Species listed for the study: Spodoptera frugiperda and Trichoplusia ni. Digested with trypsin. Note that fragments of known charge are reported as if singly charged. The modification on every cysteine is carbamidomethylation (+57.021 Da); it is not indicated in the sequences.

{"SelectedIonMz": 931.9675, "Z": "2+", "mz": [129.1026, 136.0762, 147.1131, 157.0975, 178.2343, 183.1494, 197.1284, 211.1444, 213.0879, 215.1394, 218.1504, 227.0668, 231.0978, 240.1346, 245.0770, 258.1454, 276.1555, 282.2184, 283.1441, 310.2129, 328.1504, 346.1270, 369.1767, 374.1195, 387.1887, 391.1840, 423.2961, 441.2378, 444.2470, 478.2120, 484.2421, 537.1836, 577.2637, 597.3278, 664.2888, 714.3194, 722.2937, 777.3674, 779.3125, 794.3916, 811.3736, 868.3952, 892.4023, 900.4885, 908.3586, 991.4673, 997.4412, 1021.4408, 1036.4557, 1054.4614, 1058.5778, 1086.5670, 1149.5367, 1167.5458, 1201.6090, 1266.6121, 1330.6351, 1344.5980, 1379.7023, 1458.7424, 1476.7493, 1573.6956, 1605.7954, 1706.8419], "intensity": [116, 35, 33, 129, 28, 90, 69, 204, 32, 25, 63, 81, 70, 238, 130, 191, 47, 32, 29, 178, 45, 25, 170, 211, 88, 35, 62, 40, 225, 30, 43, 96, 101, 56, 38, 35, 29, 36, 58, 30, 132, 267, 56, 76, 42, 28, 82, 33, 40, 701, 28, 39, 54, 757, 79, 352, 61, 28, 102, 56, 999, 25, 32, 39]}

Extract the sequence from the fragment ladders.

The precursor m/z of 931.9675 at charge 2+ translates to a neutral mass of 1861.920 Da.

y ladder (C-terminus first), start = water + proton (19.018):
y1 147.1131: +128.0953 = K
y2 276.1555: +129.0424 = E
y3 391.1840: +115.0285 = D
y4 577.2637: +186.0797 = W
y5 714.3194: +137.0557 = H
y6 811.3736: +97.0542 = P
y7 868.3952: +57.0216 = G
y8 997.4412: +129.0460 = E
y9 1054.4614: +57.0202 = G
y10 1167.5458: +113.0844 = L/I
y11 1266.6121: +99.0663 = V
y12 1379.7023: +113.0902 = L/I
y13 1476.7493: +97.0470 = P
y14 1605.7954: +129.0461 = E
y15 1706.8419: +101.0465 = T
Between the last y ion and the whole peptide (MH+): 156.09 = a gap that may be R, or G + V (this step gives no order)

Take a proton (1.007) as the start and read the b series from the N-terminus:
b? 157.0975: +156.0902 = a gap that may be R, or G + V (this step gives no order)
b? 258.1454: +101.0479 = T
b? 387.1887: +129.0433 = E
b? 484.2421: +97.0534 = P
b? 597.3278: +113.0857 = L/I

These steps get as far as {156.0902}TEPLVLGEGPHWDEK, leaving the gaps open. Each L may be isoleucine.

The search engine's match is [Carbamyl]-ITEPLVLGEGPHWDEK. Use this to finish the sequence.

Gap 156.0902 -> [Carbamyl]-I (156.090)
Its calculated mass is 1861.921 Da, and the precursor gives 1861.920.

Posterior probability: 0.85
Peak assignments: {"129.1026": "a_1", "147.1131": "y_1", "157.0975": "b_1", "183.1494": "internal PL-CO", "211.1444": "internal PL", "213.0879": "internal TE-H2O", "227.0668": "internal DE-H2O", "231.0978": "internal TE", "240.1346": "b_2-H2O", "245.0770": "internal DE", "258.1454": "b_2", "276.1555": "y_2", "310.2129": "internal PLV", "328.1504": "internal TEP", "369.1767": "b_3-H2O", "387.1887": "b_3", "391.1840": "y_3", "423.2961": "internal PLVL", "441.2378": "internal TEPL", "484.2421": "b_4", "577.2637": "y_4", "597.3278": "b_5", "714.3194": "y_5", "794.3916": "b_14++", "811.3736": "y_6", "868.3952": "y_7", "997.4412": "y_8", "1036.4557": "y_9-H2O", "1054.4614": "y_9", "1149.5367": "y_10-H2O", "1167.5458": "y_10", "1266.6121": "y_11", "1379.7023": "y_12", "1458.7424": "y_13-H2O", "1476.7493": "y_13", "1605.7954": "y_14", "1706.8419": "y_15"}